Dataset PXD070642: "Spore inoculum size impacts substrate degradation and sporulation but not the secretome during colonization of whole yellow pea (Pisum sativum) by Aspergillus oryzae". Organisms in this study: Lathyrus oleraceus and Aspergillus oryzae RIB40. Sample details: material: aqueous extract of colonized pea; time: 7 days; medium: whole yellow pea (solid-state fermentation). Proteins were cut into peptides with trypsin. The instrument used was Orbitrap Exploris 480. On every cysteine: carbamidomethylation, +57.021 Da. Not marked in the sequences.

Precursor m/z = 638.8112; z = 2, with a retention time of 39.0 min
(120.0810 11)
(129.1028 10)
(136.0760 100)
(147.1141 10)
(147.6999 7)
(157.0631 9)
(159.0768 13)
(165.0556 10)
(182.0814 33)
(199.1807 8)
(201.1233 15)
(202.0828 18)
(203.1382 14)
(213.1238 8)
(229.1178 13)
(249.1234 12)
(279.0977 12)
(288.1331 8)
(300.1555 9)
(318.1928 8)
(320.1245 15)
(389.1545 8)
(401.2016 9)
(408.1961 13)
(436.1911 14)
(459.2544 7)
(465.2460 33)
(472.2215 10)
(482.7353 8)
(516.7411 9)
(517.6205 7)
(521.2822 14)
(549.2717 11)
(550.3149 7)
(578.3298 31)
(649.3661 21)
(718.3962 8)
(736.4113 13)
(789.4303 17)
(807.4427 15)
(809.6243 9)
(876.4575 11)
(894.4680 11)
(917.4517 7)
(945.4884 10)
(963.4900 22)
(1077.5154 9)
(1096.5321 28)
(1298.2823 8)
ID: VEVHIASASSNY (99%)
Modified residues: none; Calculated monoisotopic mass: 1275.6095 Da; Intensity explained: 51%; Cleavages seen: 7 of 11; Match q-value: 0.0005; Source protein: DNA, SC003 (AO090003000935, Q2UK66); Organism: Aspergillus oryzae; Precursor neutral mass: 1275.608 Da; Peptide ends: one end was not made by the enzyme; Stretches of unproven order: V1-E2, V3-H4, S7-A8, S10-N11
Assignments: 136.0760 -> imm(Y), 159.0768 -> int. AS, 182.0814 -> y1, 201.1233 -> a2, 202.0828 -> int. SN, 229.1178 -> b2, 279.0977 -> y2-17, 465.2460 -> b4, 578.3298 -> b5, 649.3661 -> b6, 789.4303 -> b8-18, 807.4427 -> b8, 876.4575 -> b9-18, 894.4680 -> b9, 963.4900 -> b10-18